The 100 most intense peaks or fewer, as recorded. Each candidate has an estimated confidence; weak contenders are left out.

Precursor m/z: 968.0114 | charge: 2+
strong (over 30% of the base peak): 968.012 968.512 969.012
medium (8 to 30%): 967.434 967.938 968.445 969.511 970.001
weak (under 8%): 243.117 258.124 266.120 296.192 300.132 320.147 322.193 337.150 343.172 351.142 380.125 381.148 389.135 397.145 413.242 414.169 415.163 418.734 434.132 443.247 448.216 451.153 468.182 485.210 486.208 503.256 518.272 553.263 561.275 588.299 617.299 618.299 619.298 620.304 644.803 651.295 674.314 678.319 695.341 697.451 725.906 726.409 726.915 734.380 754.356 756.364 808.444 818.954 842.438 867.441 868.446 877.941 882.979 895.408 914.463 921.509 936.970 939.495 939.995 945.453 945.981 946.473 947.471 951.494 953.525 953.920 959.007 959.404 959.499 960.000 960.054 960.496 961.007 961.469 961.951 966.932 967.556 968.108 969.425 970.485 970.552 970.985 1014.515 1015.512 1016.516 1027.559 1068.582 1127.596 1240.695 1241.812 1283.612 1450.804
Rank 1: GNQNAPLILFLHGGPGSSR
Probability: 99%
Modifications: none
Chemical formula: C85H135N27O25
Calculated monoisotopic mass: 1934.0122 Da
Matched intensity: 73%
Backbone bonds with an ion: 11 of 18
Precursor neutral mass: 1934.008 Da
Residues the ladder does not order: N2-Q3, P6-L7, P15-R19
Peak labels: 968.512 [precursor^2+i]; 968.012 [precursor^2]; 969.012 [precursor^2+2i]; 969.511 [precursor^2+3i]; 959.499 [precursor-NH3^2]; 485.210 [b5]; 754.356 [y8]; 725.906 [y14^2]; 617.299 [y7]; 960.496 [precursor-NH3^2+2i]; 960.000 [precursor-NH3^2+i]; 503.256 [y5]; 468.182 [b5-NH3]; 726.409 [y14^2+i]; 1127.596 [y11]; 618.299 [y7+i]; 867.441 [y9]; 808.444 [b8]; 1014.515 [y10]; 868.446 [y9+i]; 300.132 [b3]; 959.007 [precursor-H2O^2]; 726.915 [y14^2+2i]; 678.319 [b7-NH3]; 1015.512 [y10+i]; 397.145 [b4-NH3]; 939.495 [y18^2]; 1450.804 [y14]; 695.341 [b7]; 921.509 [b9]; 414.169 [b4]; 1240.695 [y12]; 619.298 [y7+2i]; 939.995 [y18^2+i]; 1016.516 [y10+2i]; 1068.582 [b10]

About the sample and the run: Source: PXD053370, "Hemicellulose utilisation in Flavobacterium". The sample comes from Flavobacterium sp. F52. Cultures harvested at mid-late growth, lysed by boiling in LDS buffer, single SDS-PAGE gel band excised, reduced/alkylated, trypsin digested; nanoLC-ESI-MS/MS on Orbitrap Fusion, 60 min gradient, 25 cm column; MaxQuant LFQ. Enzyme: trypsin. These spectra were measured on Orbitrap Fusion.